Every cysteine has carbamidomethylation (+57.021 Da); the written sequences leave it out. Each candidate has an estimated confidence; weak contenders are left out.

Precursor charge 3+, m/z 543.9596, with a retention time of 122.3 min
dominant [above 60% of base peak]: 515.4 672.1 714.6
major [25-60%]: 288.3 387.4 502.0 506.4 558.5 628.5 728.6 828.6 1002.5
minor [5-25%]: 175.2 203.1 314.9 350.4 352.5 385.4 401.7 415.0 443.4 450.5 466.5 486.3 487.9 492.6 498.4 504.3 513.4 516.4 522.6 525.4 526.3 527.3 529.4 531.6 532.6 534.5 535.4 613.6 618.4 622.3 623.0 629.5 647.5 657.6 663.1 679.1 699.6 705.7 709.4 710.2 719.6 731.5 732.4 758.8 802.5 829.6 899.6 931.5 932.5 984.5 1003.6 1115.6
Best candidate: AMATENIAEALQVIR - very strong
Molecular formula: C69H120N20O23S
Precursor error: +0.8 ppm
Species: Magallana gigas
Neutral mass: 1628.857 Da
Residues whose order the peaks leave open: A1-M2, T4-E5
Annotated peaks: 175.2: y1; 288.3: y2; 387.4: y3; 515.4: y4; 628.5: y5; 314.9: y5²⁺; 699.6: y6; 350.4: y6²⁺; 828.6: y7; 415.0: y7²⁺; 899.6: y8; 450.5: y8²⁺; 679.1: y12²⁺; 714.6: y13²⁺; 203.1: b2; 504.3: b5; 618.4: b6; 731.5: b7; 802.5: b8; 401.7: b8²⁺; 931.5: b9; 466.5: b9²⁺; 1002.5: b10; 502.0: b10²⁺; 1115.6: b11; 558.5: b11²⁺; 622.3: b12²⁺; 672.1: b13²⁺; 728.6: b14²⁺; 486.3: b5-H2O; 984.5: b10-H2O; 613.6: b12-H2O²⁺; 663.1: b13-H2O²⁺; 719.6: b14-H2O²⁺; 516.4: y4+i; 629.5: y5+i; 732.4: b7+i; 829.6: y7+i; 932.5: b9+i; 1003.6: b10+i

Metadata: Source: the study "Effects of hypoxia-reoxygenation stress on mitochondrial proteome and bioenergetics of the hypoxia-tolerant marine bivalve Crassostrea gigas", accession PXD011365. Material from Magallana gigas was analysed. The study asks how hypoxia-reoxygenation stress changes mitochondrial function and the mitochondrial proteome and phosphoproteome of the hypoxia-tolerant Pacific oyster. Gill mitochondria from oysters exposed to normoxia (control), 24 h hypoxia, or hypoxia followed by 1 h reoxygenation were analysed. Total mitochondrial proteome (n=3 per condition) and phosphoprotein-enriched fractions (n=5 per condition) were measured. The sample: material: gill mitochondria; extract: phosphoprotein-enriched mitochondrial proteins. Digest: trypsin. Frag. method: CID. The fragment scans are low resolution (about ±0.5 m/z).